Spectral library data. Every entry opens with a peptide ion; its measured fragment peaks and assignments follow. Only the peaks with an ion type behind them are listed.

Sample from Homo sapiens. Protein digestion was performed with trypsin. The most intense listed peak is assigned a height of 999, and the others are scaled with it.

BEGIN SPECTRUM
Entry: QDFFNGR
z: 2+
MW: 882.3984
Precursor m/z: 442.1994
# peak_mz,Int.,Ion
226.079,52,b2-H2O
227.063,21,b2-NH3
232.137,45,y2
329.152,131,y3-NH3
346.179,474,y3
373.143,25,b3-H2O
433.197,424,p-H2O 2+
476.219,158,y4-NH3
493.247,999,y4
520.213,15,b4-H2O
623.281,62,y5-NH3
640.316,788,y5
691.275,15,b6-H2O
737.333,31,y6-H2O
755.344,272,y6
END SPECTRUM
ID confidence: 90%